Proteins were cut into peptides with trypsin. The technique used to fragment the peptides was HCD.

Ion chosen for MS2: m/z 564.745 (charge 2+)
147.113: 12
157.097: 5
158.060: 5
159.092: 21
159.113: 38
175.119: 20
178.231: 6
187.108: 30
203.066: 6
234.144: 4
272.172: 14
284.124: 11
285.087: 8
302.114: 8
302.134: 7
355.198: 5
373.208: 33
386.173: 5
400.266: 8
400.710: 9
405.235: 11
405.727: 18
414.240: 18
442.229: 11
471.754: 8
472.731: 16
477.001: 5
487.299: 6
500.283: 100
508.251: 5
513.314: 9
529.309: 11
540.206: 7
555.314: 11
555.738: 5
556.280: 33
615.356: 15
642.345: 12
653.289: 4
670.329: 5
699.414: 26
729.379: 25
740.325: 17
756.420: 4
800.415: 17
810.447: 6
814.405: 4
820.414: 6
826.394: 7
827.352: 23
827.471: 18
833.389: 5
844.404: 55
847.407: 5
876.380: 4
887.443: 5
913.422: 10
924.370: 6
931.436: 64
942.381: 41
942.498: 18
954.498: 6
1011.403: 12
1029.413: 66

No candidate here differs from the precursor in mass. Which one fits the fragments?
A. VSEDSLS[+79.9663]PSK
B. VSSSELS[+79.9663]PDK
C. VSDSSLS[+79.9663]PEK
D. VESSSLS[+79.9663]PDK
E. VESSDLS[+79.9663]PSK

Which one? C, VSDSSLS[+79.9663]PEK.

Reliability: secure
Fragment ions: 147.113: y1; 373.208: y3; 540.206: y4; 653.289: y5; 740.325: y6; 827.352: y7; 942.381: y8; 1029.413: y9; 187.108: b2; 302.134: b3; 355.198: y3-H2O; 442.229: y4-H3PO4; 555.314: y5-H3PO4; 642.345: y6-H3PO4; 729.379: y7-H3PO4; 844.404: y8-H3PO4; 924.370: y8-H2O; 931.436: y9-H3PO4; 1011.403: y9-H2O; 284.124: b3-H2O; 159.113: a2; 555.738: parent-H2O 2+; 203.066: internal SD